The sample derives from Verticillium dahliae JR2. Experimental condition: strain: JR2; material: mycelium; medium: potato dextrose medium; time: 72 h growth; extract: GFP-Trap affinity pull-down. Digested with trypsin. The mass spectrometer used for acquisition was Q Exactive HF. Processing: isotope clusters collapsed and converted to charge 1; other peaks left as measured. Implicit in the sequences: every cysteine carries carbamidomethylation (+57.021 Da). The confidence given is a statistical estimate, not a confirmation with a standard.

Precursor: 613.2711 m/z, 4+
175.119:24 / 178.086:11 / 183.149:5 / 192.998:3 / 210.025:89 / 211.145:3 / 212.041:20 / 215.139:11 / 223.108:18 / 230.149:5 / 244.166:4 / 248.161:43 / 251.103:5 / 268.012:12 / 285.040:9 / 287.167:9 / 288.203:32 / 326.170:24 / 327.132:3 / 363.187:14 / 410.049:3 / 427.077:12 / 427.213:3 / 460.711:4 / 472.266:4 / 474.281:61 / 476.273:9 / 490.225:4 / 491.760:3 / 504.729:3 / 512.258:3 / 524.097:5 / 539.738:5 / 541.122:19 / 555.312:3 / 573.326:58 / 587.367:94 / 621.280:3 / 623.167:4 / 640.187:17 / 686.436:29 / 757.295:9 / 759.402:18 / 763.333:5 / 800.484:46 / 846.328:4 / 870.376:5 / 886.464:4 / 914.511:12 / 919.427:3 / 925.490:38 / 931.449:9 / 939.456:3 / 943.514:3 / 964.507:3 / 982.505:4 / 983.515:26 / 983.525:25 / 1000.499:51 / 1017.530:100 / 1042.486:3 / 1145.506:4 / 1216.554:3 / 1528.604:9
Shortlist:
#1 YSGVCHTDLHAMM[Oxidation]GDWPLDTK (uncertain)
#2 YSGVCHTDLHAM[Oxidation]MGDWPLDTK (outside chance)
These differ only in where the modification sits.
Explained peaks, assuming the first: 223.11 = a2, 230.15 = y2-H2O, 248.16 = y2, 251.10 = b2, 287.17 = y5^2, 363.19 = y3, 476.27 = y4, 555.31 = y5-H2O, 573.33 = y5, 621.28 = b11^2, 759.40 = y6, 846.33 = b15^2, 931.45 = y8